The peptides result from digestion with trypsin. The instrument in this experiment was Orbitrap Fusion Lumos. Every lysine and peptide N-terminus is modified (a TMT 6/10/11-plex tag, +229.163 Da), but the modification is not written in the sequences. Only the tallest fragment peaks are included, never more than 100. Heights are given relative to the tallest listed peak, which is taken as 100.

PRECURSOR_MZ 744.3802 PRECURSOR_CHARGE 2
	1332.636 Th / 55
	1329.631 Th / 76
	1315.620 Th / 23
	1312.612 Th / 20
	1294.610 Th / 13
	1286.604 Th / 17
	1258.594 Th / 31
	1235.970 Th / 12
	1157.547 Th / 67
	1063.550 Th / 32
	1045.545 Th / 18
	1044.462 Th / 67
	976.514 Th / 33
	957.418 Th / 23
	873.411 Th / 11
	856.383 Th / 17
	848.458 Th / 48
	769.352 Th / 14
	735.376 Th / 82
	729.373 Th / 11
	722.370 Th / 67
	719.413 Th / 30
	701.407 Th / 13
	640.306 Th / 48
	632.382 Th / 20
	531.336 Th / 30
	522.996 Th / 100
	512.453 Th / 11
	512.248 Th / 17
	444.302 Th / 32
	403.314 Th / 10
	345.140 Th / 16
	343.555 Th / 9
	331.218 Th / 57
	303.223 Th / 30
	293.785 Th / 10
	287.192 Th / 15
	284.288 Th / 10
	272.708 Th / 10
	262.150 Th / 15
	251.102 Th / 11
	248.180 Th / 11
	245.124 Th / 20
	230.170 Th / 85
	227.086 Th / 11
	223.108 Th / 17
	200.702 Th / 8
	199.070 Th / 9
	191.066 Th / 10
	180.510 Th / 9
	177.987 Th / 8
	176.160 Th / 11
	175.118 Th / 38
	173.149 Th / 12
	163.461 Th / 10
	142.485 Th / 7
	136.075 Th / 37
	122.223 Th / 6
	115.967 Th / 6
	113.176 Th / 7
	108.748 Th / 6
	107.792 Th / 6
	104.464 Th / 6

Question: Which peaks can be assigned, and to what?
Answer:
136.075 Y immonium
175.118 y1
223.108 SY-CO internal
230.170 tag ion
245.124 y2-NH3
251.102 SY internal
262.150 y2
303.223 a1
331.218 b1
345.140 SEQ internal
444.302 b2
512.248 y4
531.336 b3
632.382 b4
640.306 y5
701.407 b5-H2O
719.413 b5
735.376 parent-H2O²⁺
769.352 y6
848.458 b6
856.383 y7
957.418 y8
976.514 b7
1044.462 y9
1045.545 b8-H2O
1063.550 b8
1157.547 y10

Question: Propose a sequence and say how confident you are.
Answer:
1. TLSTSEQSYSR: firm, 99%